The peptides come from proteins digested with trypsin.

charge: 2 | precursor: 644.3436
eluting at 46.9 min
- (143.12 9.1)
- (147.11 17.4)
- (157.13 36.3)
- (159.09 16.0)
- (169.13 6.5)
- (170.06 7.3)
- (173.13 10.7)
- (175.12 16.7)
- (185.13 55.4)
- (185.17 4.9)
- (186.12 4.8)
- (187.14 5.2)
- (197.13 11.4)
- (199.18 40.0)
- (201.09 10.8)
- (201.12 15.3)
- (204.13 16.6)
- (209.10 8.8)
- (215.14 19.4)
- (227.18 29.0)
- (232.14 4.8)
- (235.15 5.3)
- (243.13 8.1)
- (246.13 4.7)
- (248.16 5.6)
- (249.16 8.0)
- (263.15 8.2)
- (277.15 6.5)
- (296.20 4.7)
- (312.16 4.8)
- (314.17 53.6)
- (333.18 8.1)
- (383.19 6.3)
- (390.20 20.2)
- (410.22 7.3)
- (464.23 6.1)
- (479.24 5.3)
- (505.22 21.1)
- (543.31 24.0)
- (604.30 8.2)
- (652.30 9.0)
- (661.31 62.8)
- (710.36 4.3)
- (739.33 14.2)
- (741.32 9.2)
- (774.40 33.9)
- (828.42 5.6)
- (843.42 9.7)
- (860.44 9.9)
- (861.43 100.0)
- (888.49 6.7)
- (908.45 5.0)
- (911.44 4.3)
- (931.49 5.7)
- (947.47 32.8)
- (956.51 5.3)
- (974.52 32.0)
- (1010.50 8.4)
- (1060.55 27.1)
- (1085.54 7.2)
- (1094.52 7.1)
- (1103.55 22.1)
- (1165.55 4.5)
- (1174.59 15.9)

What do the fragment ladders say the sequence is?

Precursor m/z 644.3436, charge 2+, neutral mass 1286.673 Da.

The y ladder begins at 19.018 (water plus a proton) and is read from the C-terminus:
y1 147.11: +128.09 = K
y2 204.13: +57.02 = G
y3 333.18: +129.05 = E
y4 390.20: +57.02 = G
y5 505.22: +115.02 = D
y6 604.30: +99.08 = V
y7 661.31: +57.01 = G
y8 774.40: +113.09 = L/I
y9 861.43: +87.03 = S
y10 974.52: +113.09 = L/I
y11 1103.55: +129.03 = E
y12 1174.59: +71.04 = A
The gap from the last y ion to the whole peptide (MH+) is 113.09, which corresponds to L/I

Reading the b ions from the N-terminus, with a proton (1.007) as the start:
b2 185.13: +184.12 = a gap that may be A + L/I (this step gives no order)
b3 314.17: +129.04 = E

With a calculated mass of 1286.672 Da, LAEISLGVDGEGK is the matched peptide. The ladders do not distinguish L from I.

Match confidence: firm, 99%
Explained peaks: 147.11 [y1] | 157.13 [a2] | 173.13 [internal IS-CO] | 185.13 [b2] | 186.12 [y2-H2O] | 201.09 [internal AE] | 201.12 [internal IS] | 204.13 [y2] | 215.14 [internal EI-CO] | 243.13 [internal EI] | 314.17 [b3] | 333.18 [y3] | 390.20 [y4] | 479.24 [y10-NH3^2+] | 505.22 [y5] | 604.30 [y6] | 661.31 [y7] | 774.40 [y8] | 843.42 [y9-H2O] | 861.43 [y9] | 956.51 [y10-H2O] | 974.52 [y10] | 1085.54 [y11-H2O] | 1103.55 [y11] | 1174.59 [y12]